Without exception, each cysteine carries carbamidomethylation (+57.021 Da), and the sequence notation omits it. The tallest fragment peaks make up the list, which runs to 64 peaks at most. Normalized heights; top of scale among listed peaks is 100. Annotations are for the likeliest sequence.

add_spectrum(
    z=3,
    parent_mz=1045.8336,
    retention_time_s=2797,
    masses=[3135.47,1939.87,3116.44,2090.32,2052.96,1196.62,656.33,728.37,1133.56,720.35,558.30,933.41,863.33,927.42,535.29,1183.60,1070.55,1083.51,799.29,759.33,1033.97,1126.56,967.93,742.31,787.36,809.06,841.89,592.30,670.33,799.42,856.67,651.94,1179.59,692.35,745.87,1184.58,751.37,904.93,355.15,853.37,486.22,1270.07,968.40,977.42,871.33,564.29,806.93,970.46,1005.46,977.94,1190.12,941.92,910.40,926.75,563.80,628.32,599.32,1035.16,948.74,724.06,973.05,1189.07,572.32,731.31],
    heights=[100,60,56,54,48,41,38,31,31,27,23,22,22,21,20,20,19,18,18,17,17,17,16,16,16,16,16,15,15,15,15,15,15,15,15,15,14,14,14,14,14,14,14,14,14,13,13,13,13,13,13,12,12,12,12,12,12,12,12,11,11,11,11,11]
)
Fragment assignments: y13 1126.56 | y14 1183.60 | y14++ 592.30 | y16++ 656.33 | y17++ 720.35 | y18++ 841.89 | y21 1939.87 | y22 2052.96 | y25++ 1189.07 | b6 759.33 | b9 1083.51 | b10 1196.62 | b6-NH3 742.31 | b10-NH3 1179.59 | precursor 3135.47
Call: ELEQVCNPIISGLY[Phospho]QGAGGPGPGGFGAQGPK
Match confidence: highly likely
Modified residues: phosphorylation on Y14
Elemental formula: C134H208N37O46PS
Matched intensity: 36%
Cleavages seen: 8 of 30
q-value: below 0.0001
Protein: Heat shock 70 kDa protein 1A (HSPA1A, P0DMV8)
Organism: Homo sapiens
Measured neutral mass: 3134.479 Da

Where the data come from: Organism: Homo sapiens. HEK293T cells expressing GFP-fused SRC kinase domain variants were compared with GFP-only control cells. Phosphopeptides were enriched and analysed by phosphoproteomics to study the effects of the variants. Conditions of this sample: strain: HEK293T; material: cell lysate; extract: TiO2 phosphopeptide enrichment. enzyme=trypsin.